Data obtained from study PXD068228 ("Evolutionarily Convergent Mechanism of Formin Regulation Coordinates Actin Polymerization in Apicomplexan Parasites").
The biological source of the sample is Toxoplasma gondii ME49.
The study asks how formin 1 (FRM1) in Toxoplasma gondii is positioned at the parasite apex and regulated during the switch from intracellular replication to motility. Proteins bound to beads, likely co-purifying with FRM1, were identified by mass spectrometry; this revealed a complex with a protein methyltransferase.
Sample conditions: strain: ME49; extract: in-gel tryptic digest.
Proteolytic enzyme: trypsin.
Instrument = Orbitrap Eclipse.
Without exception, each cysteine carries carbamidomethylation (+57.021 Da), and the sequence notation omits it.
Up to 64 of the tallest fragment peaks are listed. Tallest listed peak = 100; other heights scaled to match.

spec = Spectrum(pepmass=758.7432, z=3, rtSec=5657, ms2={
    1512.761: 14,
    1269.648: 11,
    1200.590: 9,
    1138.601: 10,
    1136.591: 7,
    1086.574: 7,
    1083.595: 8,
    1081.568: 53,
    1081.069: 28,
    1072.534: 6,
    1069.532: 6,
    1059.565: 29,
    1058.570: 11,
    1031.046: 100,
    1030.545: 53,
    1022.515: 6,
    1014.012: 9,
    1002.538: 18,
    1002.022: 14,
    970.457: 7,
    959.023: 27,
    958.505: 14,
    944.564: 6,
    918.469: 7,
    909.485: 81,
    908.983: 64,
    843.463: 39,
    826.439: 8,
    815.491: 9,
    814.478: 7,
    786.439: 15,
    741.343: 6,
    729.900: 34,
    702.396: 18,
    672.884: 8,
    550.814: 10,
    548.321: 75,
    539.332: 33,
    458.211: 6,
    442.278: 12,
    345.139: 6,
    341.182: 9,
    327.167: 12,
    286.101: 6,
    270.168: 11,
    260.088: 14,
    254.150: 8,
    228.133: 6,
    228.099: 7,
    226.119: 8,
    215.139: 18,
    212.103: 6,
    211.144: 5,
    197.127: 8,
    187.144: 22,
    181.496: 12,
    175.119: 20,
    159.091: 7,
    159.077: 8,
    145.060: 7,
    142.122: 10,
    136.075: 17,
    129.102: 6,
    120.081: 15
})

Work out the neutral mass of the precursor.
Computed: 2273.208 Da. Method: (m/z − 1.00728) × 3.

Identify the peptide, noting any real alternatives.
ITGSVMNINIMPALRDPIYR (high, 99%)

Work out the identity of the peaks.
1031.046: y18(2+) 13C | 909.485: y15(2+) 13C | 548.321: y4 | 908.983: y15(2+) | 1081.568: y19(2+) 13C | 1030.545: y18(2+) | 843.463: y14(2+) | 729.900: y12(2+) | 1081.069: y19(2+) | 187.144: a2 | 175.119: y1 | 215.139: b2 | 136.075: Imm-Y | 786.439: y13(2+) | 550.814: y9(2+) | 341.182: b4-H2O | 159.077: int TG | 1083.595: y9-NH3 | 254.150: b3-H2O | 197.127: b2-H2O | 672.884: y11(2+) | 145.060: int GS | 228.133: int NI | 211.144: int PI

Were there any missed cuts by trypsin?
The count is 1, after R15.